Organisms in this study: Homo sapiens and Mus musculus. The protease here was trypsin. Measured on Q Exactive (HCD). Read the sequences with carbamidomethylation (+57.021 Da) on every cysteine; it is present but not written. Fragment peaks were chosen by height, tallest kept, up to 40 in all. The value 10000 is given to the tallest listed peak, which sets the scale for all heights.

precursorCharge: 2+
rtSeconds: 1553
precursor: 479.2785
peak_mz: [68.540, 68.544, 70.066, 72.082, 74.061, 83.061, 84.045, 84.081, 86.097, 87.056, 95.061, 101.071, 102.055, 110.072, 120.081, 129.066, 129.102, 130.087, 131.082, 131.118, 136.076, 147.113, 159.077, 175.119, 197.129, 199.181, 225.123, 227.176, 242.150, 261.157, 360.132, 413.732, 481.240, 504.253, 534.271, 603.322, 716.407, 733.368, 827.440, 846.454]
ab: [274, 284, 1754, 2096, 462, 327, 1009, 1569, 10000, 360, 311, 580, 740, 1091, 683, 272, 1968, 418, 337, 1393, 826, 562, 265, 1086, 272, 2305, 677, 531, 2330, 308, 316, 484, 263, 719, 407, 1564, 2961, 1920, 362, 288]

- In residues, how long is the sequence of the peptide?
  8 amino acid residues.

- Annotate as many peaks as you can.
  y1+ at 175.119, y4+ at 504.253, y5+ at 603.322, y6+ at 716.407, b2+ at 242.150, y7-NH3+ at 827.440, y7-H2O++ at 413.732, b2-NH3+ at 225.123, imm. V at 72.082, imm. T at 74.061, imm. Q-NH3 at 84.045, imm. L/I at 86.097, imm. N at 87.056, imm. Q at 101.071

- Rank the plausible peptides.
  LQIVNNTR (almost certain)

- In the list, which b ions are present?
  b2.